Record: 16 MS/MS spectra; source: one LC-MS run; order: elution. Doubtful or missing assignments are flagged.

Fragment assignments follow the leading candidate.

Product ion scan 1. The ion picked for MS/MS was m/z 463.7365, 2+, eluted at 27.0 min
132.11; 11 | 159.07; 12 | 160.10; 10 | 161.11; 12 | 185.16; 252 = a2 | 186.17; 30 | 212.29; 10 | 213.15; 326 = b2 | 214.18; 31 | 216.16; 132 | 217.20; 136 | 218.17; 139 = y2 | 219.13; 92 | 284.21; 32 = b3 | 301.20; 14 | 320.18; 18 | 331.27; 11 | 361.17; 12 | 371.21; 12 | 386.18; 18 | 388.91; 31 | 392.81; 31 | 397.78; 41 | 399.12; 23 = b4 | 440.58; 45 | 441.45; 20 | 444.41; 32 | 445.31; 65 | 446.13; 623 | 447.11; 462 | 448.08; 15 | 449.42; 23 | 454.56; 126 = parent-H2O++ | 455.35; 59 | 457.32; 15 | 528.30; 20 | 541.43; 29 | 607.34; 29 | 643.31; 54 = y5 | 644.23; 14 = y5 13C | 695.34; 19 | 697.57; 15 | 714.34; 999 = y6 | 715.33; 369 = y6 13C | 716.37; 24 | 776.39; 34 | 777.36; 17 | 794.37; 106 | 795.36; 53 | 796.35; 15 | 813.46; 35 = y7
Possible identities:
- LVADFM(diox)AK (90%)
Molecular formula: C41H67N9O13S
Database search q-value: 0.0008

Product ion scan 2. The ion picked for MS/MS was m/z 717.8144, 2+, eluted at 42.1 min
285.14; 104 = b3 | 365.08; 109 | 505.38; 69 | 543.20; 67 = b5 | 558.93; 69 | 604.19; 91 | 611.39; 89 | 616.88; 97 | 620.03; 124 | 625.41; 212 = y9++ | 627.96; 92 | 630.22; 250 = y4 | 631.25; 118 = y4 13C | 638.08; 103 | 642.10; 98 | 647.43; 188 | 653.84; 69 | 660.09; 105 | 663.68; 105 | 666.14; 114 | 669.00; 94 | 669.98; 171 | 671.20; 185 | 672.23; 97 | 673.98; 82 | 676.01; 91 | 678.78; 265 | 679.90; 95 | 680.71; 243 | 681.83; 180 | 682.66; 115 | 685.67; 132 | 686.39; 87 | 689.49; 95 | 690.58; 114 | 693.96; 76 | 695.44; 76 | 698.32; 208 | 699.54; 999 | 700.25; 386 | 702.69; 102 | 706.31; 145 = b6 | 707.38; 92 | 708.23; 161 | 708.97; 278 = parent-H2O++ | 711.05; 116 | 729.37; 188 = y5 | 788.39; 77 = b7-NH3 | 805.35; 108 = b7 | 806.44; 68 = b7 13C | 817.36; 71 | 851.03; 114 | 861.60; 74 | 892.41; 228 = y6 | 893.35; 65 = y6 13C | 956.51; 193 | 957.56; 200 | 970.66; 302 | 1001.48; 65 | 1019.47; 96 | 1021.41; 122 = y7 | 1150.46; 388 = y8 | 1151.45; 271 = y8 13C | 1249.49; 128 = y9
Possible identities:
- NAVEEYVYEM(diox)R (85%)
Molecular formula: C61H91N15O23S
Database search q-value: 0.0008

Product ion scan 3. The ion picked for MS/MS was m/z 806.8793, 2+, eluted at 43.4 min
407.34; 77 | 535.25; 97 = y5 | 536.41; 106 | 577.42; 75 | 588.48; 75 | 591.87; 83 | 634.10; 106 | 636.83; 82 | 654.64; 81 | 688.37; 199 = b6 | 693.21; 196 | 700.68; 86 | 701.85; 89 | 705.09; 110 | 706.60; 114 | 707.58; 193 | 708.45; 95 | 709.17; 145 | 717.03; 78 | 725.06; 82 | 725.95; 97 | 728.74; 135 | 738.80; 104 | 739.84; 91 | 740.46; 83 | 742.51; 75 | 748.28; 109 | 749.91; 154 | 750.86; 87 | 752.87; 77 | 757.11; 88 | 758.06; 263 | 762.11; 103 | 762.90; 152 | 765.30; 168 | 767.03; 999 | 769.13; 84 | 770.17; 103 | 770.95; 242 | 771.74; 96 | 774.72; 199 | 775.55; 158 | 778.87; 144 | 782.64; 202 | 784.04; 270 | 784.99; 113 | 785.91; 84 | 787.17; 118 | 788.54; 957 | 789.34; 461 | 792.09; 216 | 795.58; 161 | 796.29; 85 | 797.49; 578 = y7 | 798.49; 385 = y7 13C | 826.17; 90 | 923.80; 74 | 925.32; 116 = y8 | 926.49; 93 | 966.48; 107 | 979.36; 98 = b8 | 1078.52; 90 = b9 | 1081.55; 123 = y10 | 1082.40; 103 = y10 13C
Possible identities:
- AEEW(ox)GVQYVETSAK (60%)

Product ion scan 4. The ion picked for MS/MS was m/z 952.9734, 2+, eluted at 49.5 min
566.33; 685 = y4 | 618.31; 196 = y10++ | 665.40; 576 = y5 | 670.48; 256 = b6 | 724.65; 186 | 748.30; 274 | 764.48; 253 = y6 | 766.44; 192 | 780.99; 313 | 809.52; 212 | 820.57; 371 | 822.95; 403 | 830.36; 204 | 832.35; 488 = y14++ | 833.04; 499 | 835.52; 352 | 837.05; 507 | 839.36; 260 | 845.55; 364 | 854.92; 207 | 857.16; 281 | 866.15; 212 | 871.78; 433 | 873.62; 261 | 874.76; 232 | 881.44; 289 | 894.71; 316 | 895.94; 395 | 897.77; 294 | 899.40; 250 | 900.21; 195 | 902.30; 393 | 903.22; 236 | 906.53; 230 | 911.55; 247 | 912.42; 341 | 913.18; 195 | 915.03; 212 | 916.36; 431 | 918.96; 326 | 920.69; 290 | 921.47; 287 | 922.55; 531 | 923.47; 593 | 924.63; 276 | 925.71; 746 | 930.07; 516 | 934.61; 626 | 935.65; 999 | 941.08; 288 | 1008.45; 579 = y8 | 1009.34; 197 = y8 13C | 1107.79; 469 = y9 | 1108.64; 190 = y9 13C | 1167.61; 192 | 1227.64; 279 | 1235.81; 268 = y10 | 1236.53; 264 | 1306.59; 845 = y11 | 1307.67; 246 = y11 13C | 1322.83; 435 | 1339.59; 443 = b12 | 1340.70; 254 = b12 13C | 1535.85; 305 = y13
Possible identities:
- LQQTQAQVDEVVDIM(diox)R (85%)
Molecular formula: C78H133N23O30S
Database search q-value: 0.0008

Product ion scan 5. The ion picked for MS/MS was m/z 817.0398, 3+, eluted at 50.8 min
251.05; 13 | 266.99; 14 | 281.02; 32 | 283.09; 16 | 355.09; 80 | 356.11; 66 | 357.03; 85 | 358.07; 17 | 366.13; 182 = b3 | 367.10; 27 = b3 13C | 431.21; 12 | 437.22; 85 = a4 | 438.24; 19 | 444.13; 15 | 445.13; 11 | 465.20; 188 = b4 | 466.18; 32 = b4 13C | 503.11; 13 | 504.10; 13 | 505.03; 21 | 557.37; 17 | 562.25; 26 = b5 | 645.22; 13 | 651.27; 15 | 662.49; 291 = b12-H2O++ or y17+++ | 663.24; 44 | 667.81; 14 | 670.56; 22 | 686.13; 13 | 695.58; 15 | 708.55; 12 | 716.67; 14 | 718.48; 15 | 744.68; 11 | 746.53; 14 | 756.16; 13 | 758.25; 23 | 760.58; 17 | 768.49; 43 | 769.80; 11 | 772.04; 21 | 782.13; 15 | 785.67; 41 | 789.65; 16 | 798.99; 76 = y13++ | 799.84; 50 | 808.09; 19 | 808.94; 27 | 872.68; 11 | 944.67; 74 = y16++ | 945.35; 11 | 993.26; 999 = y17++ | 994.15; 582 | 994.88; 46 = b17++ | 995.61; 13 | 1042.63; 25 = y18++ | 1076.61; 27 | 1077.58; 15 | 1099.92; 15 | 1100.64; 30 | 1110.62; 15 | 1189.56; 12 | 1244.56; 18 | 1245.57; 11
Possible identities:
- SYDVPPPPM(ox)EPDH(ox)PFYSNISK (10%)
- SYDVPPPPM(ox)EP(ox)DHPFYSNISK (10%)
- SYDVPPPPM(ox)EPDHP(ox)FYSNISK (5%)
These differ only in where the modification sits.

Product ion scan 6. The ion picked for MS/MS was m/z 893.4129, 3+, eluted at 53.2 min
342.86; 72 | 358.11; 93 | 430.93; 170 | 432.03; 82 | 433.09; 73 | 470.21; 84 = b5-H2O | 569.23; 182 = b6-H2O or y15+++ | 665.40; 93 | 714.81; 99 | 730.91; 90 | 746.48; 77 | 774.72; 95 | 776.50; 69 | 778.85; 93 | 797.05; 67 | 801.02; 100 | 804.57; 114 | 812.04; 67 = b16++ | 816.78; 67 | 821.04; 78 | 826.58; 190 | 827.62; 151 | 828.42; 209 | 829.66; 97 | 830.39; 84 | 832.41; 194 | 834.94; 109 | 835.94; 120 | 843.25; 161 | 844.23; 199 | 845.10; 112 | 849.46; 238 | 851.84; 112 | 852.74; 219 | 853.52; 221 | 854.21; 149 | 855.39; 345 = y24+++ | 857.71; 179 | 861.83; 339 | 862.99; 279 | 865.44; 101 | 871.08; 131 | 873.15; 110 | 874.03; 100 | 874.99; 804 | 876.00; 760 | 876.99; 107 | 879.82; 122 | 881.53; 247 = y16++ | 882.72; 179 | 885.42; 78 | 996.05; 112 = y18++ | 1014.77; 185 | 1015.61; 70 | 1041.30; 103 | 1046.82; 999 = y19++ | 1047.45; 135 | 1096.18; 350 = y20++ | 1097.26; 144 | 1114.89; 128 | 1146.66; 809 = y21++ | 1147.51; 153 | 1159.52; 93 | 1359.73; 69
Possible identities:
- DGDVTVTNDGATILSM(diox)MDVDHQIAK (15%)
- DGDVTVTNDGATILSMM(diox)DVDHQIAK (10%)
These differ only in where the modification sits.

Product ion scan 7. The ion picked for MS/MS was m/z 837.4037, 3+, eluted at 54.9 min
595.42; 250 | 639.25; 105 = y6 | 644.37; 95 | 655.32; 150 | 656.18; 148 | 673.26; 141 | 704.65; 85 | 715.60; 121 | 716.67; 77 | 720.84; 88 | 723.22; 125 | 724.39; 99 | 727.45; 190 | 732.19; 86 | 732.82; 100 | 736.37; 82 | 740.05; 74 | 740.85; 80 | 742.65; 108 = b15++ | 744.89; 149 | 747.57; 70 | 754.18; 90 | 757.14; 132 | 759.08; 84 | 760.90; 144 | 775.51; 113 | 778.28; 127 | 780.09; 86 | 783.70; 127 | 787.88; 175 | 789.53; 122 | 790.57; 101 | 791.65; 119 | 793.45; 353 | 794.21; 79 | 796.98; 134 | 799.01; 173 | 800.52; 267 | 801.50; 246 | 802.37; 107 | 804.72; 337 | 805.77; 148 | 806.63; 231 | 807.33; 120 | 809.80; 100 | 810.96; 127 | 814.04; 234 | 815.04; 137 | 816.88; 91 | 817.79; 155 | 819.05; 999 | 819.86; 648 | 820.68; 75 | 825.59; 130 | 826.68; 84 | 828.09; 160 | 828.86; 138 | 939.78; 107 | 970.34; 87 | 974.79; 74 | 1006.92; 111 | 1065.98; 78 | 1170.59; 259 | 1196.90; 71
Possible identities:
- VIPATDLSEQISTAGTEASGTGNM(diox)K (25%)

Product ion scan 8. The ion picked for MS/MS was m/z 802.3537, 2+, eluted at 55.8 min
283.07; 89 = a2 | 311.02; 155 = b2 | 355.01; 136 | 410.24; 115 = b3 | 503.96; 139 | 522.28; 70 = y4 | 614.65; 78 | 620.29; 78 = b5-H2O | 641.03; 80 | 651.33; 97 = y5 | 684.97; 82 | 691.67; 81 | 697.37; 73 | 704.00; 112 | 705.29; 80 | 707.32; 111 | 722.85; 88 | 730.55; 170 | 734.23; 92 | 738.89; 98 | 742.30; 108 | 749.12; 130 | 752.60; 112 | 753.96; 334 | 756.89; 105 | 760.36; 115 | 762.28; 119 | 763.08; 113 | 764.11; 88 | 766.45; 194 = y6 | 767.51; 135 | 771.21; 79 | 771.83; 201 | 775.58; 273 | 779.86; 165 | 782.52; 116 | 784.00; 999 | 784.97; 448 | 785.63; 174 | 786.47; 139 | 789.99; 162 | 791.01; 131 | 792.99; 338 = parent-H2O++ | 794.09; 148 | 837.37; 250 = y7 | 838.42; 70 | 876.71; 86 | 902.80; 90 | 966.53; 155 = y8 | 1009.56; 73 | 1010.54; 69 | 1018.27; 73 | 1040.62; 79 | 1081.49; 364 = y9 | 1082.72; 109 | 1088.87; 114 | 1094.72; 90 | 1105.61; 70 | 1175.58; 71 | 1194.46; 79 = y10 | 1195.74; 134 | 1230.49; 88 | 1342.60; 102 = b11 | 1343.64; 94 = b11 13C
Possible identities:
- M(diox)FVLDEADEM(ox)LSR (90%)
Molecular formula: C66H106N16O26S2
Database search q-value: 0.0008

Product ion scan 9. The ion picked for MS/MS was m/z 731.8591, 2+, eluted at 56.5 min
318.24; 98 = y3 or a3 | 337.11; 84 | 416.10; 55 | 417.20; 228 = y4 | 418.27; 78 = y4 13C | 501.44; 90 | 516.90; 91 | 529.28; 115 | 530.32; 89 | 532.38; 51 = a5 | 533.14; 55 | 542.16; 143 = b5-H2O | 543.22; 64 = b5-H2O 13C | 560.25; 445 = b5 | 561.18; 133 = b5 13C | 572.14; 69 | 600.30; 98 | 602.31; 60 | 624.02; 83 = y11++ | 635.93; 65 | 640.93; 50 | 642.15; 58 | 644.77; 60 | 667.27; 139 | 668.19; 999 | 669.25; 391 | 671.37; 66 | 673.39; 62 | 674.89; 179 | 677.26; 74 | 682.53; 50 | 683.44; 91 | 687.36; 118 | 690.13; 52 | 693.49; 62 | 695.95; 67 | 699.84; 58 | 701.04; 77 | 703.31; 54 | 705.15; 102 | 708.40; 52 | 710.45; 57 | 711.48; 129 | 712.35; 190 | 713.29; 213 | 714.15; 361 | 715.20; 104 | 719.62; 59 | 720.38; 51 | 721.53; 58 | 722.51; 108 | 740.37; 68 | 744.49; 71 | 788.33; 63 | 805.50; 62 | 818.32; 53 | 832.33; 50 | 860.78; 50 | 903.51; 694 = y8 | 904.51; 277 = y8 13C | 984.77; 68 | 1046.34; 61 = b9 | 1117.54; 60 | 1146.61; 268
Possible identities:
- DTEDVPM(diox)ILVGNK (85%)
Molecular formula: C61H103N15O24S
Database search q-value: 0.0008

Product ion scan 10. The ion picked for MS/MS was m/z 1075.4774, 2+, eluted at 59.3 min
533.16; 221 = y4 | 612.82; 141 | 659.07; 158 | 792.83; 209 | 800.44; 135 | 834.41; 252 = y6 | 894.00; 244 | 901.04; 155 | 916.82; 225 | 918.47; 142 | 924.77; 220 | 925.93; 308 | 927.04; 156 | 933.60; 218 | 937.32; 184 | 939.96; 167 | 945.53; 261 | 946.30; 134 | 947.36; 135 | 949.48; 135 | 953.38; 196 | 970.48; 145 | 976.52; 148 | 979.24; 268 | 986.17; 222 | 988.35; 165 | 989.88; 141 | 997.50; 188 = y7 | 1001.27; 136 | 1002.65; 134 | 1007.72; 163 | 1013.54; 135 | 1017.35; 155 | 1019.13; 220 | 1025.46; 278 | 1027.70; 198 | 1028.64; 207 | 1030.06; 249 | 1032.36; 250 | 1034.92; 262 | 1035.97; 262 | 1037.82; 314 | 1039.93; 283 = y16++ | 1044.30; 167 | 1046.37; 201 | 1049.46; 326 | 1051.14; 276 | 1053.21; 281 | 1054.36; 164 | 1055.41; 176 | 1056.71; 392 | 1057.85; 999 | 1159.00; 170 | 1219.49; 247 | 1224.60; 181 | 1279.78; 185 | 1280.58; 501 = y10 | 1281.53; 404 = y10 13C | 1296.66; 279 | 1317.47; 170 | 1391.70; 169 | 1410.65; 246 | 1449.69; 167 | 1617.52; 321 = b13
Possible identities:
- APW(ox)IEQEGPEYWDQETR (35%)

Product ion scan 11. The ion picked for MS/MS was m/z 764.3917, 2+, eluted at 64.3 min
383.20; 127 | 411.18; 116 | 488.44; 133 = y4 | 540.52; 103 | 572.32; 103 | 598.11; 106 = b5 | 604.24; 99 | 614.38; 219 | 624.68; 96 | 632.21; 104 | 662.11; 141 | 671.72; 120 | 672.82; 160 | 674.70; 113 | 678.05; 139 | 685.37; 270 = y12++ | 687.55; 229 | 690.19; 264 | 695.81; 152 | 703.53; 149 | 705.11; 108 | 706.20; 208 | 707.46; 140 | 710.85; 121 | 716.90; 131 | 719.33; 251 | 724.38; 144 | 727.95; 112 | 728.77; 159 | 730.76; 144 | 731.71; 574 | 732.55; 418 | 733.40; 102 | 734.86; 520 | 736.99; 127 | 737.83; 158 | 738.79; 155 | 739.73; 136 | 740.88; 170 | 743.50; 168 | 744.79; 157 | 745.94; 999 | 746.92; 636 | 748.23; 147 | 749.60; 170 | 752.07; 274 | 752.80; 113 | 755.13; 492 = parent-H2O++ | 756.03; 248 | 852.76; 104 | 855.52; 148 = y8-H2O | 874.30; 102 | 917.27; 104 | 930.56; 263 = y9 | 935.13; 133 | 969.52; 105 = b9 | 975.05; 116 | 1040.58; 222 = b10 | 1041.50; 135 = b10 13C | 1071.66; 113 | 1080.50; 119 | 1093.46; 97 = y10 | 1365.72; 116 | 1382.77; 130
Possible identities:
- SAYLM(diox)GLNSADLLK (40%)

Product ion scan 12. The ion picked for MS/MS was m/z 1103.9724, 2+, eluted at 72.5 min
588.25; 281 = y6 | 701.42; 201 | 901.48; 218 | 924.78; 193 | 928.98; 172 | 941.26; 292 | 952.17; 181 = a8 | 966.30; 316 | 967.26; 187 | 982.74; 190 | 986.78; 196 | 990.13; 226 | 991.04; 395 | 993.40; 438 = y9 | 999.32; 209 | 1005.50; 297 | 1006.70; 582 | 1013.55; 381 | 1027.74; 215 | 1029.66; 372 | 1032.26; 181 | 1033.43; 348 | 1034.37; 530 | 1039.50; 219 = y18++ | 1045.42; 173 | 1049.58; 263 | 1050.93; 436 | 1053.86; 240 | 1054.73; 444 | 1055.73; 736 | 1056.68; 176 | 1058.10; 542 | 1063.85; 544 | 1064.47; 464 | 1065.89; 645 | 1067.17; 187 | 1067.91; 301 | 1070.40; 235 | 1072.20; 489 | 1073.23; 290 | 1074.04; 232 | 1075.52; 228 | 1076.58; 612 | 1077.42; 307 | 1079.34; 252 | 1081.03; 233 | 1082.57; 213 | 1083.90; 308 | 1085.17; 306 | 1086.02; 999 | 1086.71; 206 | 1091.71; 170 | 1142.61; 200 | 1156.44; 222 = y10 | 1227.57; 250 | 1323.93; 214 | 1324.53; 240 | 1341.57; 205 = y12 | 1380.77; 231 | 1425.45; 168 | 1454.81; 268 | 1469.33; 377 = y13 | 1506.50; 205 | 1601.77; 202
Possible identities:
- EM(ox)QDAFQNAYM(diox)ELGGLGER (90%)
Molecular formula: C91H139N25O35S2
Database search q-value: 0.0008

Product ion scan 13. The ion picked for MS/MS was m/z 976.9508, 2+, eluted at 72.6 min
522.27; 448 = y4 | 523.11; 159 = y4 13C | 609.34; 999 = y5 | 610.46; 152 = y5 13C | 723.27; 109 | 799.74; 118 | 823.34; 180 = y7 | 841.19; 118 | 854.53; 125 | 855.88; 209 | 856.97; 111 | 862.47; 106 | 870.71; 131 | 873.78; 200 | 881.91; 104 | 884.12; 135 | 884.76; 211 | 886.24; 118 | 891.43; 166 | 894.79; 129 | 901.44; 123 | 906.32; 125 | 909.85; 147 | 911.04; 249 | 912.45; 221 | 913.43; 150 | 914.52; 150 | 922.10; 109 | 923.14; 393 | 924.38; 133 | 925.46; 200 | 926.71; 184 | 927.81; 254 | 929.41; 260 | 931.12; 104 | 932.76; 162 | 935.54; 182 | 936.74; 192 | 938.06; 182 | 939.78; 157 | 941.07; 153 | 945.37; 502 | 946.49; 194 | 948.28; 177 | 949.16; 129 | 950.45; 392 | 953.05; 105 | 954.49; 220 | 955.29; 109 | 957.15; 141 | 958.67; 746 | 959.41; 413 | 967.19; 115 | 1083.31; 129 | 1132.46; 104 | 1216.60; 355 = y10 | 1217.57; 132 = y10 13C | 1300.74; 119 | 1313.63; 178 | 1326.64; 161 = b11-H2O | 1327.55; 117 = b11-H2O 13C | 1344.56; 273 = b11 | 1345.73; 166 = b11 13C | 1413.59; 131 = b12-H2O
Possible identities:
- VLYDFVM(diox)DDTISPYSR (40%)

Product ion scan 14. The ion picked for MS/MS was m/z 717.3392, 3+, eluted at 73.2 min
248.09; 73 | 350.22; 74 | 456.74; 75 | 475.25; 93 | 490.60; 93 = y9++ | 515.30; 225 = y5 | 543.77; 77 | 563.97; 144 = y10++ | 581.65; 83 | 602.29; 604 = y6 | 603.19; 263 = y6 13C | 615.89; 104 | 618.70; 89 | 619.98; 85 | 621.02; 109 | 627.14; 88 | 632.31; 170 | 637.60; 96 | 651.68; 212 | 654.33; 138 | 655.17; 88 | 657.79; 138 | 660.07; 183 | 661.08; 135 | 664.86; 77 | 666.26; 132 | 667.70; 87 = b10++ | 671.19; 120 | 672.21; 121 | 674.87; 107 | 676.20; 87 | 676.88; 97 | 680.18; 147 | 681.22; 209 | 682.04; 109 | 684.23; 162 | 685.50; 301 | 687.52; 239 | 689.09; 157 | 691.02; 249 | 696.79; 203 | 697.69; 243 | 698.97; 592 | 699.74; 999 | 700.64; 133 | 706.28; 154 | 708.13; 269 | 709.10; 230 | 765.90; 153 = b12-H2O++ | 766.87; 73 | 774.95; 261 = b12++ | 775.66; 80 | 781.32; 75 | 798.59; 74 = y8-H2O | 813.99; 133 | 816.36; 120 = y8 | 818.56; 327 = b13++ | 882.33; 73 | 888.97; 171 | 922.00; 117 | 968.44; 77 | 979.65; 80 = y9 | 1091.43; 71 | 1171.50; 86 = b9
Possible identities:
- DKP(ox)M(ox)YDEIFYTLSPVDGK (25%)

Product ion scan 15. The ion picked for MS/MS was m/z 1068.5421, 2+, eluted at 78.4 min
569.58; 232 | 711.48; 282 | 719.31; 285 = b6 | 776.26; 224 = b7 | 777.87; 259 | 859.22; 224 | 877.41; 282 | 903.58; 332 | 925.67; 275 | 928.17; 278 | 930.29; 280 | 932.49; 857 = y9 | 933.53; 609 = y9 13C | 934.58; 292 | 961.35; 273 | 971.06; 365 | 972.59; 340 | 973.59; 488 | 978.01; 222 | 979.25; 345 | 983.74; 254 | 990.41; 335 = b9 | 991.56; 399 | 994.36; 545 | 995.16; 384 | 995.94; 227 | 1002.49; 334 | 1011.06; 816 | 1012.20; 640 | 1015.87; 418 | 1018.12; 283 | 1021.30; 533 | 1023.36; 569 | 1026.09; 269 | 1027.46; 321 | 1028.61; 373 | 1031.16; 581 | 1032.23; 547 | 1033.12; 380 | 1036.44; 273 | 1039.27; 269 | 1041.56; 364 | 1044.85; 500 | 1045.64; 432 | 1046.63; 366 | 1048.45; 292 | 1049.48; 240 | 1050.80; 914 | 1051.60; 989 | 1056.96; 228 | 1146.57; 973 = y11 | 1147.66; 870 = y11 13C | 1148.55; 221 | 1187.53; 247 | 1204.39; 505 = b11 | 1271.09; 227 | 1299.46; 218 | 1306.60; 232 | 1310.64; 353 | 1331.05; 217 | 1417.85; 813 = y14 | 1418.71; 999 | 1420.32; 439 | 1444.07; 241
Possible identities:
- M(diox)LVDDIGDVTITNDGATILK (40%)

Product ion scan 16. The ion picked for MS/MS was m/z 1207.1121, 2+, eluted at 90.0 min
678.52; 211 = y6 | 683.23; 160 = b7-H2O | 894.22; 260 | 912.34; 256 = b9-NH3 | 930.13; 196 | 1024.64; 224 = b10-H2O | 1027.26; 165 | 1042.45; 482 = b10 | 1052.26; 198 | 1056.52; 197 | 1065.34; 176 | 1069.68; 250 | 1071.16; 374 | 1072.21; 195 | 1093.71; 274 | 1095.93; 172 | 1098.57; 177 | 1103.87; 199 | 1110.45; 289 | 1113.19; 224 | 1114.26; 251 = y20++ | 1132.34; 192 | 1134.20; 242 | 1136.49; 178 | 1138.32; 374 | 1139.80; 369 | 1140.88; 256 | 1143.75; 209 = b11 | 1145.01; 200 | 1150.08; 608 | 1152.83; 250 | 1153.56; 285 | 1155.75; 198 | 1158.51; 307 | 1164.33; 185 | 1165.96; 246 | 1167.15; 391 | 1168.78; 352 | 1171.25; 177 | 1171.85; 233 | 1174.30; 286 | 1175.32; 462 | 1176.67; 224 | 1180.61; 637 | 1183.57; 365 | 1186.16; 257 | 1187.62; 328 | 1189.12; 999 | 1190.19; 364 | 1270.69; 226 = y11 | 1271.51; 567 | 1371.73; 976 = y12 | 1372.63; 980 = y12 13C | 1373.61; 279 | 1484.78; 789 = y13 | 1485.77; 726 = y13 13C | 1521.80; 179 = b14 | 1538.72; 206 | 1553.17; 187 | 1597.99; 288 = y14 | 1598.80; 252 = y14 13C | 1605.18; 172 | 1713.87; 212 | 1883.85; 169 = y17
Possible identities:
- SVTELNGDIITNTM(diox)TLGDIVFK (30%)

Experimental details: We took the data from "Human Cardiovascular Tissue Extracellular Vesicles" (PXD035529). Sample conditions: organism: Homo sapiens; material: carotid artery tissue extracellular vesicles. Protein cleavage by trypsin. Instrument: Orbitrap Fusion Lumos, CID. Low-resolution MS/MS; allow 0.5 m/z on fragment masses.